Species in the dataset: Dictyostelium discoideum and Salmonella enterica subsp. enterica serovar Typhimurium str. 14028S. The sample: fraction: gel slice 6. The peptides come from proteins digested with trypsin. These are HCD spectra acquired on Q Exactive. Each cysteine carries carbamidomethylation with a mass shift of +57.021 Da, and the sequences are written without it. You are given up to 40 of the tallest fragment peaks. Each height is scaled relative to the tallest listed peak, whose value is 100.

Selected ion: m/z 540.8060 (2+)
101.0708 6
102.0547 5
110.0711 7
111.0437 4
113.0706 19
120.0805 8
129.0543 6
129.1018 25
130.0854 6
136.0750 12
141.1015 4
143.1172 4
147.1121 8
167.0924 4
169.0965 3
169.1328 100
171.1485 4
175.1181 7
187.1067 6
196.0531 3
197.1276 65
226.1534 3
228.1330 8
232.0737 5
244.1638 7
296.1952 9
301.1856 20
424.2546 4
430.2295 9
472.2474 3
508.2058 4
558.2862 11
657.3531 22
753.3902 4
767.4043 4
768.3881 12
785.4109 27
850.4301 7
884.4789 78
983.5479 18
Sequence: PVVQVQEGPK
Assignment confidence: secure, 99%
Modified residues: none | Elemental formula: C48H81N13O15 | Explained intensity: 79% | Cleavages seen: 9 of 9 | Species: Dictyostelium discoideum | Precursor neutral mass: 1079.597 Da | Stretches of unproven order: none
Matched peaks:
101.0708	immonium Q
102.0547	immonium E
129.1018	y1-H2O
130.0854	y1-NH3
147.1121	y1
169.1328	a2
197.1276	b2
226.1534	y2-H2O
228.1330	int(VQ)
244.1638	y2
296.1952	b3
301.1856	y3
424.2546	b4
430.2295	y4
558.2862	y5
657.3531	y6
767.4043	y7-H2O
768.3881	y7-NH3
785.4109	y7
884.4789	y8
983.5479	y9